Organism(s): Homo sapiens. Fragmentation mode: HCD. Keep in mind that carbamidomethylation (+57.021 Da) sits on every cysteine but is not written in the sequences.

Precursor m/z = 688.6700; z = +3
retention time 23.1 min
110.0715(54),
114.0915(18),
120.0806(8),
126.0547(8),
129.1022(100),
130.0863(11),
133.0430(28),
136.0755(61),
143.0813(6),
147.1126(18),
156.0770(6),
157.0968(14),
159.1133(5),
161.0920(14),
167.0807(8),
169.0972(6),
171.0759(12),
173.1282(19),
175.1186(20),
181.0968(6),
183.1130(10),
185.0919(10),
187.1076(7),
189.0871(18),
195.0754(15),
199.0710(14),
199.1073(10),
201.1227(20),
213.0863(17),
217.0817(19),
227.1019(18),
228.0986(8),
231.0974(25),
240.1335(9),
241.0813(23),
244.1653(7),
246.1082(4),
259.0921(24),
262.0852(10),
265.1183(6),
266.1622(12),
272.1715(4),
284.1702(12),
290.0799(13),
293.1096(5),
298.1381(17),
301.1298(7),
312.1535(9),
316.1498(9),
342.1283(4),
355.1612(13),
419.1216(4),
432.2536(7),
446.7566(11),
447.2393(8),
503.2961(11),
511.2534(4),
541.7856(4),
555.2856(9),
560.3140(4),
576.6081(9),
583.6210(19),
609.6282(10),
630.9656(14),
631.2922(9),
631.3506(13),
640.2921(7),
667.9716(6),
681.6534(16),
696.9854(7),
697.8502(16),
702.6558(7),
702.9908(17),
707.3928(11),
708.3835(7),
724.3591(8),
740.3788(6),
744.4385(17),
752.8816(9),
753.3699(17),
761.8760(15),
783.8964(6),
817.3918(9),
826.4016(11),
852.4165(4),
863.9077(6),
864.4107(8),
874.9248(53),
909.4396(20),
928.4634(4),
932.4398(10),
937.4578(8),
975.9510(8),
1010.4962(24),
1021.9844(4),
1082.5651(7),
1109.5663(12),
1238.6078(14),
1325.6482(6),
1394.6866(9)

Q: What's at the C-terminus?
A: Lysine, symbol K.

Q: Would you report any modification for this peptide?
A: No modifications to list.

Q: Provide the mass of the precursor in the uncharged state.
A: The expression (m/z − 1.00728) × 3 evaluates to 2062.988 Da.

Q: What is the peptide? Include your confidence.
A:
- LSDPEQGVEVTGQYEREK | 0.99

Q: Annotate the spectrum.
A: 129.1022 -> y1-H2O, 130.0863 -> y1-NH3, 136.0755 -> imm Y, 147.1126 -> y1, 173.1282 -> a2, 183.1130 -> b2-H2O, 201.1227 -> b2, 298.1381 -> b3-H2O, 316.1498 -> b3, 342.1283 -> int(DPE), 355.1612 -> int(PEQ), 432.2536 -> y3, 511.2534 -> int(PEQGV), 555.2856 -> y9^2, 583.6210 -> y15^3, 640.2921 -> int(PEQGVE), 697.8502 -> y12^2, 724.3591 -> y5, 752.8816 -> y13-H2O^2, 753.3699 -> y13-NH3^2, 761.8760 -> y13^2, 817.3918 -> y14-H2O^2, 826.4016 -> b8, 852.4165 -> y6, 874.9248 -> y15^2, 909.4396 -> y7, 932.4398 -> y16^2, 975.9510 -> y17^2, 1010.4962 -> y8, 1109.5663 -> y9, 1238.6078 -> y10, 1394.6866 -> y12